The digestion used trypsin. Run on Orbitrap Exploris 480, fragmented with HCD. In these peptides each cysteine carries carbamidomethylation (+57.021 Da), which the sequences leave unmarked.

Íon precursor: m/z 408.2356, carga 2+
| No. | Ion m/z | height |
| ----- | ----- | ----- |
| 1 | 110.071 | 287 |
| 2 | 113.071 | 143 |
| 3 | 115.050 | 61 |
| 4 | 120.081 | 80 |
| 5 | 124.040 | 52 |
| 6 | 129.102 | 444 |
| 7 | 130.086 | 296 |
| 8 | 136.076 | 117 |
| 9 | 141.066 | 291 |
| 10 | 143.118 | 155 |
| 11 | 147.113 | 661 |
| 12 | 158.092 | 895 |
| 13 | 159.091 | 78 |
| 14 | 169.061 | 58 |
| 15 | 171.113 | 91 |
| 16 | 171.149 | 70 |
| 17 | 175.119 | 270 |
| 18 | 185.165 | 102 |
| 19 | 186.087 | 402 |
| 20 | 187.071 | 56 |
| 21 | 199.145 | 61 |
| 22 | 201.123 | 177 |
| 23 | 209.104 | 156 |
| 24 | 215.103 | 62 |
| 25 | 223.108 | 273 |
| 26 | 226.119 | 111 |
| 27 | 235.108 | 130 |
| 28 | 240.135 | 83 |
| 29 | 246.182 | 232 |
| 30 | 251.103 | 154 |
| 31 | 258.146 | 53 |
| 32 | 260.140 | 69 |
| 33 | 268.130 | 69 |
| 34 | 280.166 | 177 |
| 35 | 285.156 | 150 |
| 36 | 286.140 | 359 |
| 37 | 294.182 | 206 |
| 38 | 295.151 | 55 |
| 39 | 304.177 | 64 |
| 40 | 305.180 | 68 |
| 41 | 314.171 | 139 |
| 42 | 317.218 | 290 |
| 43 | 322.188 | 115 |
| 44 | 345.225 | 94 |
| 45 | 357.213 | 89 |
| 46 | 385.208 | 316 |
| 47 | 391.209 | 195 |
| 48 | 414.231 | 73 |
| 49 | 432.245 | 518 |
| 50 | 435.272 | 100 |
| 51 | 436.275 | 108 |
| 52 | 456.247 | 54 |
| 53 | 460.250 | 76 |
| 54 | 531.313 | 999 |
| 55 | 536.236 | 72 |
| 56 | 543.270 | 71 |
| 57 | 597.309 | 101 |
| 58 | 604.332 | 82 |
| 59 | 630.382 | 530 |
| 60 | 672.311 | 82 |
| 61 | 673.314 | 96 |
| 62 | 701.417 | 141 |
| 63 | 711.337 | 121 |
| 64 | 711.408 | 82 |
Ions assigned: 147.113 (y1+ +K), 246.182 (y2+ +V), 317.218 (y3+ +A), 432.245 (y4+ +D), 531.313 (y5+ +V), 630.382 (y6+ +V), 701.417 (y7+ +A), 186.087 (b2+ +NA), 285.156 (b3+ +V), 129.102 (y1-H2O+), 130.086 (y1-NH3+), 414.231 (y4-H2O+), 169.061 (b2-NH3+), 268.130 (b3-NH3+), 158.092 (a2+), 143.118 (internal AV-CO), 171.113 (internal AV), 171.149 (internal VV-CO), 187.071 (internal DA), 199.145 (internal VV), 215.103 (internal VD), 286.140 (internal VDA), 314.171 (internal VVD), 385.208 (internal AVVD)
Proposed sequence: NAVVDAVK
Assignment confidence: almost certain
Molecular formula: C35H62N10O12
Matched intensity: 60%
Bond coverage: 7 of 7
Precursor neutral mass: 814.457 Da
Peptide ends: one end was not made by the enzyme
Order not shown by the fragments: none